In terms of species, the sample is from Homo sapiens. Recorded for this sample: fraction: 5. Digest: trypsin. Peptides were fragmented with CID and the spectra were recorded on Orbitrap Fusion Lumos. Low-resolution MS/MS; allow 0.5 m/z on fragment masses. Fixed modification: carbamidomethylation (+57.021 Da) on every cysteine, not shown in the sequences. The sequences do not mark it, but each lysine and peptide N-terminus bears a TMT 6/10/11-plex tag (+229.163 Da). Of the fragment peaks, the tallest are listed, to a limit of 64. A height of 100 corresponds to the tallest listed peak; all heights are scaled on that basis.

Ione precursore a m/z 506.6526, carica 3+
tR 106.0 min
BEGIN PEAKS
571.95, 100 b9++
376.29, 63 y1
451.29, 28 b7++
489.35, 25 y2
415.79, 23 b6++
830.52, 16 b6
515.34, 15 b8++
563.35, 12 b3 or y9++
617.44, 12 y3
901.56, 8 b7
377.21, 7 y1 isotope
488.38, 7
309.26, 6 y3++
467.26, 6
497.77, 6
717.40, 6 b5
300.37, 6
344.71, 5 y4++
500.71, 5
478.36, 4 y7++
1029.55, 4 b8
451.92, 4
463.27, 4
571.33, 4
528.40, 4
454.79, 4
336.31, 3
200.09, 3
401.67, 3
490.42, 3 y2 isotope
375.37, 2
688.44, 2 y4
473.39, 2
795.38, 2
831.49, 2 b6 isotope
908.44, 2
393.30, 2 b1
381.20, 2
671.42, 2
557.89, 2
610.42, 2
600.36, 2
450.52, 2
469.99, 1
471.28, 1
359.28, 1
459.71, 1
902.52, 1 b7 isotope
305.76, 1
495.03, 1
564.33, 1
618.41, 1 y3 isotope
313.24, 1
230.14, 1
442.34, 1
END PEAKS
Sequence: YGLPGLAQLK (99%)
Modified residues: only the fixed ones; Mass error: -1.5 ppm; Share of listed intensity explained: 79%; Neutral mass: 1516.936 Da; Order not shown by the fragments: G2-L3, P4-G5